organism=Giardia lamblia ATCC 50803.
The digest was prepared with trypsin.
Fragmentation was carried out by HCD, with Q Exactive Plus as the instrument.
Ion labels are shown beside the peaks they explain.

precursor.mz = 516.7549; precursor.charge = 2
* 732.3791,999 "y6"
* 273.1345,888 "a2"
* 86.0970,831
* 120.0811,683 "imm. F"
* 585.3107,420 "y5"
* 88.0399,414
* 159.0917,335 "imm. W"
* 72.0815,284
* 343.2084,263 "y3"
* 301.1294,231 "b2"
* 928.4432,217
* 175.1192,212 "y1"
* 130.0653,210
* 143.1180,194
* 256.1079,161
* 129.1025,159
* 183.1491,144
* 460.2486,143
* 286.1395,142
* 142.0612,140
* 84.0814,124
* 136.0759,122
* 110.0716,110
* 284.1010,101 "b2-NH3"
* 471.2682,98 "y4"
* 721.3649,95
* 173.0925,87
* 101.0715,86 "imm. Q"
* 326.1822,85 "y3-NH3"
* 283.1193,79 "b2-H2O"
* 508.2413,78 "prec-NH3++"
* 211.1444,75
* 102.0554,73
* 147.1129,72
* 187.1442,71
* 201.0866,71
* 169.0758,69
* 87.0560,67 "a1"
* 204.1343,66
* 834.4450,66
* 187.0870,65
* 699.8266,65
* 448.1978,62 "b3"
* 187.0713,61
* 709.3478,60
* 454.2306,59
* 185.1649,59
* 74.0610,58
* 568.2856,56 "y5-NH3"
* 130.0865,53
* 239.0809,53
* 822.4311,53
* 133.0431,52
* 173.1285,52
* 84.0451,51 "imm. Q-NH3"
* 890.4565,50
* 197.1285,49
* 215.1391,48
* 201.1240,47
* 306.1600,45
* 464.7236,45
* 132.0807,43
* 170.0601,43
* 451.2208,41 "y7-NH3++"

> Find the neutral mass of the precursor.
Using (m/z − 1.00728) × 2, the mass is 1031.495 Da.

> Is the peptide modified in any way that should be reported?
No modifications to list.

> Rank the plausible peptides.
  NWFNQPAR (prob. 99%)

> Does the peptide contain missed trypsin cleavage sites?
Missed sites: 0.

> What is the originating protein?
60S ribosomal protein L13 (GL50803_14622, A0ABF7PHF1, Giardia intestinalis), residues 53 to 60; it is shared, with other genes numbering 1.

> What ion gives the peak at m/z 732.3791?
The ion y6 accounts for m/z 732.3791: the last 6 residues (FNQPAR), charge 1+.

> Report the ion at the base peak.
For m/z 732.3791, the assignment is y6: the last 6 residues (FNQPAR), charge 1+.